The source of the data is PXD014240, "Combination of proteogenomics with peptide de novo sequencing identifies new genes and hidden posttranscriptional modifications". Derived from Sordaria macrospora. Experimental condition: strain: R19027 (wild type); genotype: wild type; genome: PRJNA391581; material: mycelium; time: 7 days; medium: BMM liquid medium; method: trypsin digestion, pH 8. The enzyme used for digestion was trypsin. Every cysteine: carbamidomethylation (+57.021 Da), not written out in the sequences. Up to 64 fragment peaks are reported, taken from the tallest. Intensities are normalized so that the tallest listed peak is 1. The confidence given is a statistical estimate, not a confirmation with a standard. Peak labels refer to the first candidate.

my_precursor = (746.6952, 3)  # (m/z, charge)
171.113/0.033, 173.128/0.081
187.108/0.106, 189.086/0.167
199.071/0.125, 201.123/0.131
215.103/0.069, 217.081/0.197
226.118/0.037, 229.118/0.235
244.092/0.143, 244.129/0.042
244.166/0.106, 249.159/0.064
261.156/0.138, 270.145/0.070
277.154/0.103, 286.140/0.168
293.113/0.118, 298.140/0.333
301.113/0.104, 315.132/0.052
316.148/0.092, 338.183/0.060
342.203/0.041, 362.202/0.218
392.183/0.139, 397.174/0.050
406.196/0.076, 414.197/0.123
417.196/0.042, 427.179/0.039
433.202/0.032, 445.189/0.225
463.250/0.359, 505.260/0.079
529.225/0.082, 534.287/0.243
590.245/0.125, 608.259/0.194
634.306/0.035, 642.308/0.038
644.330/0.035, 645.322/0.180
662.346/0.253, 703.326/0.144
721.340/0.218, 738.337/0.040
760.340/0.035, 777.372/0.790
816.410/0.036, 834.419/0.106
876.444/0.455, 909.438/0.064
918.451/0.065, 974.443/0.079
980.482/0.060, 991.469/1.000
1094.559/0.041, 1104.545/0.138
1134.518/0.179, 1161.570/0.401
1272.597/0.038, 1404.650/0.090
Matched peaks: 261.16 y2 +NK, 362.20 y3 +T, 463.25 y4 +T, 534.29 y5 +A, 662.35 y6 +Q, 777.37 y7 +D, 876.44 y8 +V, 991.47 y9 +D, 1104.55 y10 +L, 1161.57 y11 +G, 645.32 y12²⁺ +Q, 1404.65 y13 +D, 217.08 b2 +DT, 316.15 b3 +V, 445.19 b4 +E, 608.26 b5 +Y, 721.34 b6 +L, 834.42 b7 +L, 1134.52 b10 +DQG, 244.13 y2-NH3, 644.33 y6-H2O, 760.34 y7-NH3, 974.44 y9-NH3, 1272.60 y12-NH3, 199.07 b2-H2O, 298.14 b3-H2O, 427.18 b4-H2O, 590.25 b5-H2O, 703.33 b6-H2O, 816.41 b7-H2O, 189.09 a2, 417.20 a4, 171.11 GL internal, 173.13 TV-CO internal, 187.11 DV-CO internal, 201.12 TV internal, 215.10 DV internal, 229.12 VE internal, 244.09 DQ internal, 249.16 YL-CO internal, 277.15 YL internal, 286.14 GLD internal, 293.11 EY internal, 301.11 DQG internal, 315.13 DQA internal, 342.20 LLD internal, 392.18 VEY internal, 406.20 EYL internal, 414.20 LDQG internal
Proposed sequence: DTVEYLLDQGLDVDQATTNK
Est. probability: 99%
PTMs: none
Molecular formula: C95H152N24O38
Calculated monoisotopic mass: 2237.0699 Da
Error: -2.8 ppm
Bonds covered: 17 of 19
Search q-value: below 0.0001
Protein: Ankyrin repeat protein (SMACR_02288, A0A8S8ZLB1)
Protein's organism: Sordaria macrospora
Measured neutral mass: 2237.064 Da